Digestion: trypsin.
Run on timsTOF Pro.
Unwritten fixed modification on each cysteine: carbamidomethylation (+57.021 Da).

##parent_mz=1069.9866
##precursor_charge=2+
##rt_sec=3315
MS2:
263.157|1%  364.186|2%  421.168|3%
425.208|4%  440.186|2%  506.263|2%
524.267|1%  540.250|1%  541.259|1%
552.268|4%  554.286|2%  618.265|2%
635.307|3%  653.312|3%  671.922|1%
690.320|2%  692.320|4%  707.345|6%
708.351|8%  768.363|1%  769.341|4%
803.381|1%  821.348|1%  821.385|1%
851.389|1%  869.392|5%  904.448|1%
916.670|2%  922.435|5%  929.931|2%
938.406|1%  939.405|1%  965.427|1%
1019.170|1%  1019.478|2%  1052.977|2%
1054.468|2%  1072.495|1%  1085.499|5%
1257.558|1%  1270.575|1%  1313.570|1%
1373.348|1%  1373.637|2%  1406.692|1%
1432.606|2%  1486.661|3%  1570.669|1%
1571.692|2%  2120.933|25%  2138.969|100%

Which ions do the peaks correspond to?
425.208 -> y3 +YSR; 707.345 -> y6 +PAN; 821.385 -> y7 +N; 922.435 -> y8 +T; 1085.499 -> y9 +Y; 1270.575 -> y11 +NA; 1486.661 -> y13 +DT; 1019.478 -> y18^2+; 552.268 -> b5; 653.312 -> b6 +T; 869.392 -> b8 +DT; 1054.468 -> b10 +NA; 1432.606 -> b13 +YTN; 690.320 -> y6-NH3; 803.381 -> y7-H2O; 1570.669 -> y14-NH3; 421.168 -> b4-H2O; 635.307 -> b6-H2O; 851.389 -> b8-H2O; 965.427 -> b9-H2O; 524.267 -> a5; 2138.969 -> precursor; 364.186 -> SYL internal

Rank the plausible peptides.
TSSYLTDTNAYTNPANYSR
ID confidence: 0.99
Other candidates: none found

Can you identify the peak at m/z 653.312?
Ion b6 is the peak at m/z 653.312: the first 6 residues (TSSYLT), charge 1+.